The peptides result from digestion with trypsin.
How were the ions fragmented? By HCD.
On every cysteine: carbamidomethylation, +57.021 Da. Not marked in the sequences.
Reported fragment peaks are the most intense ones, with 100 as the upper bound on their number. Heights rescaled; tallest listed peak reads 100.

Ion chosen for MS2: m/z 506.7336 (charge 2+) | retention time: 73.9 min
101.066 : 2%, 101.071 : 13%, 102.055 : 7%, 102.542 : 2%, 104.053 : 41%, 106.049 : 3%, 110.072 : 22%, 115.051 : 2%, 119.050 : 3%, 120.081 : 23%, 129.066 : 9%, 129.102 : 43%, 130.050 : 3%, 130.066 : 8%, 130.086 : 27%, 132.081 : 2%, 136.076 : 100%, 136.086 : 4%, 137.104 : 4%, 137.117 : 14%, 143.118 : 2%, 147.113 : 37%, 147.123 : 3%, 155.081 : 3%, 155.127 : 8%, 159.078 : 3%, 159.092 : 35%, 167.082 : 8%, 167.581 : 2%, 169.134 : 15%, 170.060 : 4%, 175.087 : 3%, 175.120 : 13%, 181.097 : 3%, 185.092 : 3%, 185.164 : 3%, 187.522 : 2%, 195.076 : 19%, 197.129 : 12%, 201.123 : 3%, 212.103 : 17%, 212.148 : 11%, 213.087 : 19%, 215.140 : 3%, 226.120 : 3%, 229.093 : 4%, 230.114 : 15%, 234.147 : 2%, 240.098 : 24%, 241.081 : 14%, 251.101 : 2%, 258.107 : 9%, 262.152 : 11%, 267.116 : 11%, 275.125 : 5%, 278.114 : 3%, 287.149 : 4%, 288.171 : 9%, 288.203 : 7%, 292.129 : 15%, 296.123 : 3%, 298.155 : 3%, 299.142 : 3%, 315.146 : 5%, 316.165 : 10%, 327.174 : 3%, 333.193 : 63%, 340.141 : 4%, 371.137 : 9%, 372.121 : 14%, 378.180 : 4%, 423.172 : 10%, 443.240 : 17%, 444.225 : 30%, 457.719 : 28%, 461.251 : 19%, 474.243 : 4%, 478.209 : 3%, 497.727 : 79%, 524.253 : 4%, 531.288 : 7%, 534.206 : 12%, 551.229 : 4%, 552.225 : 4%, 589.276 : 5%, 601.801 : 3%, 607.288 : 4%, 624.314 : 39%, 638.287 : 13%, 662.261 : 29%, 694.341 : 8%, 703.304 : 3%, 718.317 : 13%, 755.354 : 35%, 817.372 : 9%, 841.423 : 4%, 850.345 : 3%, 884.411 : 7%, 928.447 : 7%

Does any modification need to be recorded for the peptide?
Modifications to report: none.

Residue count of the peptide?
The peptide is 7 residues long.

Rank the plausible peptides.
#1 QEMYQWK (prob. 0.99)

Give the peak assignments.
101.071 a1, 102.055 imm. E, 104.053 imm. M, 129.102 y1-H2O, 130.086 y1-NH3, 136.076 imm. Y, 147.113 y1, 159.092 imm. W, 230.114 a2, 240.098 b2-H2O, 241.081 b2-NH3, 258.107 b2, 287.149 QW-CO internal, 292.129 YQ internal, 315.146 QW internal, 316.165 y2-NH3, 333.193 y2, 371.137 b3-H2O, 372.121 b3-NH3, 378.180 y5^2+, 423.172 MYQ internal, 443.240 y3-H2O, 444.225 y3-NH3, 461.251 y3, 478.209 YQW internal, 497.727 precursor-H2O^2+, 534.206 b4-H2O, 607.288 y4-NH3, 624.314 y4, 662.261 b5-H2O, 755.354 y5

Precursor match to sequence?
The calculated m/z equals 506.7315; accordingly, the error equals +4.2 ppm.